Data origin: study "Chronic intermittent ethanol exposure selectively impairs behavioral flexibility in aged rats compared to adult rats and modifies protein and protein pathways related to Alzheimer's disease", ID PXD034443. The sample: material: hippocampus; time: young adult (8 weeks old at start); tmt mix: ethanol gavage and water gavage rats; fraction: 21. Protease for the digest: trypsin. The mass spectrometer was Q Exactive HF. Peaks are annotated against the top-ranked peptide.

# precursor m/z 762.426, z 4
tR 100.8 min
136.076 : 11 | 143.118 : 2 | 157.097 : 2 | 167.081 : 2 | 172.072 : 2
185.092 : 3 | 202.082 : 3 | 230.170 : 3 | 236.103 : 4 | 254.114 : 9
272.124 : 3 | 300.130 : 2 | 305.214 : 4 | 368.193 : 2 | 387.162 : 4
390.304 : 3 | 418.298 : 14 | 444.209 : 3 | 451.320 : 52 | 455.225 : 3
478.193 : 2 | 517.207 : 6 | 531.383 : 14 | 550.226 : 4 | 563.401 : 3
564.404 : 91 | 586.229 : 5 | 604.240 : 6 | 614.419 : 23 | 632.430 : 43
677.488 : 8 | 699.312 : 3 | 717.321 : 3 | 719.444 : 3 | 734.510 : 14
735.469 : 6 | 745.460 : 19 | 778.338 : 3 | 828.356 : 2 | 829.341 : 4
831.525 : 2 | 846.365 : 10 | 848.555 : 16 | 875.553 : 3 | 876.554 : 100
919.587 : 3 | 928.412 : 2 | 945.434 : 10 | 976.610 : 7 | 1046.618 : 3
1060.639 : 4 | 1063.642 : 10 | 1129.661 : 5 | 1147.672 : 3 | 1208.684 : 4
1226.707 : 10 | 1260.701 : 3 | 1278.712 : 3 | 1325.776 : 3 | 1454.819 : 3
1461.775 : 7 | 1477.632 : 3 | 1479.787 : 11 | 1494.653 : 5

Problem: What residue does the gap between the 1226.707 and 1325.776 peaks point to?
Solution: Gap of 99.069 observed, consistent with residue mass 99.068 for valine (V).

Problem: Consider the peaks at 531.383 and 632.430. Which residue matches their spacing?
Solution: Taking the difference yields 101.047, in agreement with threonine (T), residue mass 101.048.

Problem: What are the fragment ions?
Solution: 136.076 Imm-Y | 157.097 int(PS-CO) | 167.081 int(PS-H2O) | 172.072 int(NG) | 185.092 int(PS) | 202.082 int(NS) | 254.114 int(PSS-H2O) | 272.124 int(PSS) | 300.130 int(GANG) | 305.214 intact tag | 390.304 a1 | 418.298 b1 | 444.209 int(NSIE) | 451.320 y1 | 517.207 int(PSSMN) | 531.383 b2 | 564.404 y2 | 604.240 int(PSSMNS) | 614.419 b3-H2O | 632.430 b3 | 677.488 y3 | 734.510 y4 | 745.460 b4-H2O | 831.525 y5-NH3 | 848.555 y5 | 876.554 b5 | 919.587 y6 | 976.610 y7 | 1046.618 y8-NH3 | 1060.639 b7 | 1063.642 y8 | 1129.661 b8-H2O | 1147.672 b8 | 1226.707 y9 | 1260.701 b9-H2O | 1278.712 b9 | 1325.776 y10 | 1454.819 y11 | 1461.775 b11-H2O | 1479.787 b11

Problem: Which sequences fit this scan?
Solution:
1) (+304.21)-IITMLPSSMNSIEVYSGANGILK(+304.21) - 0.99

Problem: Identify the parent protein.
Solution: 3-hydroxyisobutyrate dehydrogenase, mitochondrial (Hibadh, P29266), residues 98 to 120.

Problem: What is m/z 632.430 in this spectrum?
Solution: m/z 632.430 = b3; the first 3 residues (IIT), charge 1+.

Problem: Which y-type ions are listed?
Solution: y1, y2, y3, y4, y5, y6, y7, y8, y9, y10 and y11.

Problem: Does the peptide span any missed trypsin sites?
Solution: Zero missed sites.